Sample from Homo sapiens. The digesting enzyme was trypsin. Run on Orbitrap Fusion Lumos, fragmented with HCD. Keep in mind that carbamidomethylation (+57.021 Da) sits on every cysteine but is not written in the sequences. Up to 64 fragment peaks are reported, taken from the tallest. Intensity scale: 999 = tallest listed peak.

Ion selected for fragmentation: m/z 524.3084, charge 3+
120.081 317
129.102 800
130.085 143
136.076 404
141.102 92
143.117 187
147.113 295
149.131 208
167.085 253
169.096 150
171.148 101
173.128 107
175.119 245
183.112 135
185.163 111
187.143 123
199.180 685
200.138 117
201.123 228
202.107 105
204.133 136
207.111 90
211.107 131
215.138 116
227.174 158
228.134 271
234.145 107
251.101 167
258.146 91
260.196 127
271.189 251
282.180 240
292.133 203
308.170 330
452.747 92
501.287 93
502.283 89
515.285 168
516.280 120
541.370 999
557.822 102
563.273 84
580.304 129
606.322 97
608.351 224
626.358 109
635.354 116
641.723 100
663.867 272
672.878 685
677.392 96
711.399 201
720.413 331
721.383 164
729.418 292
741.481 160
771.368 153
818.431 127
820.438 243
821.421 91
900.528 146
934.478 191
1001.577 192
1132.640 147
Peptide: IIETLTQQLQAKGK
Estimated confidence: 99%
Monoisotopic mass: 1569.9090 Da
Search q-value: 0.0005
Taxon: Homo sapiens
Stretches of unproven order: Q7-K12
Fragment ions: 129.102 = y1-H2O+; 130.085 = y1-NH3+; 147.113 = y1+; 199.180 = a2+; 204.133 = y2+; 227.174 = b2+; 501.287 = y9++; 557.822 = y10++; 608.351 = y11++; 663.867 = y12-H2O++; 672.878 = y12++; 720.413 = y13-H2O++; 729.418 = y13++; 900.528 = y8+; 1001.577 = y9+